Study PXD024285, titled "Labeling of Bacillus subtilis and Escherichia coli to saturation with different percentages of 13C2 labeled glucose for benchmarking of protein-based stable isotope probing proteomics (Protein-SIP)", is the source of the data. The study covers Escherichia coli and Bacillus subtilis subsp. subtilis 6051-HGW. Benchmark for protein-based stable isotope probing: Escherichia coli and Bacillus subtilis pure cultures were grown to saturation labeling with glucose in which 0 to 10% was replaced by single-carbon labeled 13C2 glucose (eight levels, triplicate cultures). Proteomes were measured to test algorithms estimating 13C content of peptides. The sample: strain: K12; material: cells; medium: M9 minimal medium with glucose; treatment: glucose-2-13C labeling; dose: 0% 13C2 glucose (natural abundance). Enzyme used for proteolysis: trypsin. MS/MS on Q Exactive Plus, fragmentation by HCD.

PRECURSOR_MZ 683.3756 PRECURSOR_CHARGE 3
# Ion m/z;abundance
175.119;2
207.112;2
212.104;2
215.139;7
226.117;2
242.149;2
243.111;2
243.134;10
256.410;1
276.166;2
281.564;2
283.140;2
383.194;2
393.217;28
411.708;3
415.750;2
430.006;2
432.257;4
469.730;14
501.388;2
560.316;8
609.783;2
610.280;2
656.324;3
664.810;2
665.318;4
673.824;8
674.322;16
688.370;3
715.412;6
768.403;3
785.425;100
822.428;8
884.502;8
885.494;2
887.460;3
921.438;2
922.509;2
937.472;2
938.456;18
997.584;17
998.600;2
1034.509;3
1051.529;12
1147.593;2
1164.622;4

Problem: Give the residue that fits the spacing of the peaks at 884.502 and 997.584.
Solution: Subtraction gives 113.082, which matches the residue mass of leucine or isoleucine (L/I) (113.084).

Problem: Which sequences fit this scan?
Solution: LEEGLNPNAILVPQQGVTR
Conf.: secure, 99%

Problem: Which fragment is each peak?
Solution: 175.119: y1, 212.104: int. NP, 215.139: a2, 226.117: int. PQ, 243.134: b2, 276.166: y2, 283.140: int. PNA, 393.217: y7++, 432.257: y4, 560.316: y5, 656.324: b6, 688.370: y6, 768.403: y7-NH3, 785.425: y7, 884.502: y8, 921.438: b9-NH3, 938.456: b9, 997.584: y9, 1034.509: b10-NH3, 1051.529: b10, 1147.593: b11-NH3, 1164.622: b11

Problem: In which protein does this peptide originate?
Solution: Multidrug efflux pump subunit AcrA (acrA, P0AE07, Escherichia coli), residues 297 to 315.

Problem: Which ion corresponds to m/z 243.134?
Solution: Peak m/z 243.134 -> b2: the first 2 residues (LE), charge 1+.